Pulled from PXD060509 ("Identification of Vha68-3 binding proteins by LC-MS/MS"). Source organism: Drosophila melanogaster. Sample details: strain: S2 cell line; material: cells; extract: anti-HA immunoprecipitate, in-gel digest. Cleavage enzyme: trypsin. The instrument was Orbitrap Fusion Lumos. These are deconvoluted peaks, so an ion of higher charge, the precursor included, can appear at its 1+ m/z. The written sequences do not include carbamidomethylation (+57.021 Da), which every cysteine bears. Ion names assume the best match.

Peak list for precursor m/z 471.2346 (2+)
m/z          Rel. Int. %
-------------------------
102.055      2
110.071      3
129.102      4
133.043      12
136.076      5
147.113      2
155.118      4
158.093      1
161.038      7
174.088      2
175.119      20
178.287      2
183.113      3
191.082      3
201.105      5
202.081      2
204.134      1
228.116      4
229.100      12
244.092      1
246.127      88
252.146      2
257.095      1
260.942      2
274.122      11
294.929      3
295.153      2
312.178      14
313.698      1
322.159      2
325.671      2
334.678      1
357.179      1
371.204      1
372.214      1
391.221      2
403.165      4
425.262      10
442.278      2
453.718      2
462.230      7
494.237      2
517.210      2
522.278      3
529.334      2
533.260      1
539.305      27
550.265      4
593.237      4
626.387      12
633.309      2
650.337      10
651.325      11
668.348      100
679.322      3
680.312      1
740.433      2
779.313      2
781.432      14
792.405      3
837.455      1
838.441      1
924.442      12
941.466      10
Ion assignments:
175.119 → y1
312.178 → y2
425.262 → y3
539.305 → y4
668.348 → y5
334.678 → y5++
781.432 → y6
391.221 → y6++
274.122 → b2
403.165 → b3
517.210 → b4
158.093 → y1-NH3
295.153 → y2-NH3
522.278 → y4-NH3
650.337 → y5-H2O
651.325 → y5-NH3
325.671 → y5-H2O++
133.043 → a1
246.127 → a2
462.230 → p-H2O++
941.466 → p
244.092 → EN internal
357.179 → IEN internal
494.237 → ENLH internal
102.055 → imm(E)
110.071 → imm(H)
Call: CIENLHR - near certain
Mods: only the fixed ones | Molecular formula: C38H64N14O12S | Calculated monoisotopic mass: 940.4549 Da | Matched intensity: 74% | Protein match: RE24907p (Saf-B, Q8IGV1) | Residues whose order the peaks leave open: none